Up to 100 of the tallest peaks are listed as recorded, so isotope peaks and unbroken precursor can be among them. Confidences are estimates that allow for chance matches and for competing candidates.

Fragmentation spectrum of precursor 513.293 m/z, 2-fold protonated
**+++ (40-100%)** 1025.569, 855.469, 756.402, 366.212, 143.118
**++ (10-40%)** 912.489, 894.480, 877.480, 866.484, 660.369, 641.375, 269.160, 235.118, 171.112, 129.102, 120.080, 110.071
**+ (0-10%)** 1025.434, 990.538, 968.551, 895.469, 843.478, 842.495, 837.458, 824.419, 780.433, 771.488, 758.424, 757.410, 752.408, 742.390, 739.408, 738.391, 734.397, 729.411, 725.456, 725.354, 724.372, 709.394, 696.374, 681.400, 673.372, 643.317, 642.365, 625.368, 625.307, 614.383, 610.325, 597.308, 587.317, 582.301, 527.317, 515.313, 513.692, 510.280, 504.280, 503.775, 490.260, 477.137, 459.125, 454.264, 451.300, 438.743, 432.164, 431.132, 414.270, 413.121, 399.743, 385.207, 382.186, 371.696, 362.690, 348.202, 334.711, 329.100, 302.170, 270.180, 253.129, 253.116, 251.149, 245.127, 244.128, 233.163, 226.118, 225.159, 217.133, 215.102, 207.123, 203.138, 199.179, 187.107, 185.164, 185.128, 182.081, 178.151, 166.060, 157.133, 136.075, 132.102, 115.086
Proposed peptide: GLVDKFPHL
ID confidence: confident
Monoisotopic mass: 1024.5706 Da
Intensity explained: 70%
Backbone bonds with an ion: 7 of 8
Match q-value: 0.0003
From protein: Phosphatidylinositol 4-kinase alpha (PI4KA, P42356)
Residues: 992-1000
Precursor neutral mass: 1024.571 Da
Ion assignments:
132.102,y1
269.160,y2
366.212,y3
641.375,y5
756.402,y6
855.469,y7
968.551,y8
171.112,b2
270.180,b3
385.207,b4
660.369,b6
894.480,b8
251.149,y2-H2O
348.202,y3-H2O
738.391,y6-H2O
837.458,y7-H2O
642.365,b6-H2O
739.408,b7-H2O
438.743,b8-H2O 2+
143.118,a2
866.484,a8
504.280,precursor-H2O 2+
1025.569,precursor
187.107,internal VD-CO
207.123,internal PH-CO
215.102,internal VD
217.133,internal FP-CO
235.118,internal PH
244.128,internal DK
245.127,internal FP
382.186,internal FPH
510.280,internal KFPH
110.071,immonium H
120.080,immonium F
757.410,y6 iso1

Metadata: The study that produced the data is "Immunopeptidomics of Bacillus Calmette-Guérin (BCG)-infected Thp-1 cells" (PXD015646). Conditions of this sample: organism: Homo sapiens infected with Mycobacterium bovis BCG; strain: THP-1; material: macrophage-like cells (PMA-differentiated); treatment: infection with BCG-GFP; extract: HLA class I-bound peptides (W6/32 immunoprecipitation); fraction: pooled odd HPLC fractions. Note that the peptides were measured with no protease digestion. The spectra were recorded on Orbitrap Fusion Lumos.